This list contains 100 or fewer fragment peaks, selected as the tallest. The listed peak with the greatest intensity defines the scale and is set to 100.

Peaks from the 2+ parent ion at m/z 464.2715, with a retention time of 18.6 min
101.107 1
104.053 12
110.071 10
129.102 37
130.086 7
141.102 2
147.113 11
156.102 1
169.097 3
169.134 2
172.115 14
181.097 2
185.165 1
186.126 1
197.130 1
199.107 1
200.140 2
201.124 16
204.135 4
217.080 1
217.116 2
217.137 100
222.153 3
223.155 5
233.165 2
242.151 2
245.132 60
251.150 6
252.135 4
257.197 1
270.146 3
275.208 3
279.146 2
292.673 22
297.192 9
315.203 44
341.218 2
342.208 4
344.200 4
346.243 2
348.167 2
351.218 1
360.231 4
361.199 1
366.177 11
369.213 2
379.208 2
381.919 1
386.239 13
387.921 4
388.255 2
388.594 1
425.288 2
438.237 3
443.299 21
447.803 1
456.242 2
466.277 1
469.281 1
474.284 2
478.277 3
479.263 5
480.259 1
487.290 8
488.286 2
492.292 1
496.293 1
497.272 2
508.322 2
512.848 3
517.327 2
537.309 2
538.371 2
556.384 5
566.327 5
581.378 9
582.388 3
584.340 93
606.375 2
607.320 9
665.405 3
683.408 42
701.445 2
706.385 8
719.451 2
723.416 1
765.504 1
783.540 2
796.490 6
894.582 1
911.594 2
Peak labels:
immonium K 101.107
immonium M 104.053
y1-H2O 129.102
y1-NH3 130.086
int AP-CO 141.102
y1 147.113
int AP 169.097
int VP-CO 169.134
int PT-H2O 181.097
int VP 197.130
int PT 199.107
y2-H2O 200.140
y2-NH3 201.124
a2 217.137
b2 245.132
int PTA-H2O 252.135
int PTA 270.146
y6^2+ 292.673
y3-H2O 297.192
y3 315.203
y7^2+ 342.208
b3 344.200
y4-NH3 369.213
y4 386.239
int PTAPA 438.237
y5-H2O 469.281
y5 487.290
y6-H2O 566.327
y6 584.340
y7-H2O 665.405
y7 683.408
y8 796.490
Candidates, best first:
1. MIVPTAPAK - almost certain, 99%
Calculated monoisotopic mass: 926.5259 Da
Source protein: Thioredoxin domain-containing protein (Amuc_1484, B2UL33)
Protein positions: 331-339
Taxon: Akkermansia muciniphila
Neutral mass: 926.528 Da
Residues whose order the peaks leave open: P7-A8
Another precursor seems to contribute: DIHIQVKLPAKK (3+, m/z 463.96): y2 275.208, y3 346.243, b3 366.177, y4 443.299, b4 479.263, y5 556.384, b5 607.320, b6 706.385, y7 783.540

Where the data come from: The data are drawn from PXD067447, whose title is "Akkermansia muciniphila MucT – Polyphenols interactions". Sample organism: Akkermansia muciniphila ATCC BAA-835. Recorded for this sample: strain: MucT (ATCC BAA-835); material: cells; medium: basal medium; treatment: vehicle control; time: 21 h. Proteolysis: trypsin. MS instrument: Orbitrap Exploris 480 | fragmentation: HCD.